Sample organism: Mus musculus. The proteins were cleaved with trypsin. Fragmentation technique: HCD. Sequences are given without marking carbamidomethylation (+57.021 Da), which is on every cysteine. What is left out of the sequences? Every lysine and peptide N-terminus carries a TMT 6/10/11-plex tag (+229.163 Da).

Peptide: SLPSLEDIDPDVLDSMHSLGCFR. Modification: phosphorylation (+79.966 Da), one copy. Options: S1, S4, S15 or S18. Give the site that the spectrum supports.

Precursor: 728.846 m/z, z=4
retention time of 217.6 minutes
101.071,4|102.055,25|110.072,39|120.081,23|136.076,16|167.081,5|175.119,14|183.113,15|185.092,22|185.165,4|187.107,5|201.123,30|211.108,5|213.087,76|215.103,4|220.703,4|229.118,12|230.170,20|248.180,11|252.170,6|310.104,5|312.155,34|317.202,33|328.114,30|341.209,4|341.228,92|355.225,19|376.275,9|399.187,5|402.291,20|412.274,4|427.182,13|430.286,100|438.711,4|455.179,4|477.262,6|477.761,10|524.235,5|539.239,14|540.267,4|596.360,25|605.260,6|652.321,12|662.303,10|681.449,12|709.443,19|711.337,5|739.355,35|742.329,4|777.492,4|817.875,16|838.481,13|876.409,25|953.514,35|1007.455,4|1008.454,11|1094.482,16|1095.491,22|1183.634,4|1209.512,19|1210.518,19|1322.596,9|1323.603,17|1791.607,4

Evidence: b1 at 317.202 and b2 at 430.286. Fits S4. Does not fit S1. ion(s): y9 at 1094.482, y10 at 1209.512 and y11 at 1322.596 | fits: S4 | does not fit: S15. There is a fit between y6 at 739.355, y7 at 876.409 and y10 at 1209.512 and S4, and none between y6 at 739.355, y7 at 876.409 and y10 at 1209.512 and S18. The answer is S4, corresponding to SLPS(ph)LEDIDPDVLDSMHSLGCFR.

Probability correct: 0.99
Marked peaks: 102.055 imm E | 110.072 imm H | 120.081 imm F | 175.119 y1 | 183.113 int. SL-H2O | 185.092 int. DP-CO | 187.107 int. DV-CO | 201.123 int. SL | 213.087 int. DP | 215.103 int. DV | 229.118 int. DI | 230.170 tag ion | 312.155 int. PDV | 317.202 b1 | 328.114 int. DPD | 402.291 a2 | 412.274 b2-H2O | 427.182 int. DPDV | 430.286 b2 | 438.711 y7²⁺ | 539.239 y4 | 540.267 int. PDVLD | 596.360 b4-H3PO4 | 605.260 y10²⁺ | 652.321 y5 | 709.443 b5-H3PO4 | 711.337 y12²⁺ | 739.355 y6 | 838.481 b6-H3PO4 | 876.409 y7 | 953.514 b7-H3PO4 | 1007.455 y8 | 1094.482 y9 | 1209.512 y10 | 1210.518 y10 isotope | 1322.596 y11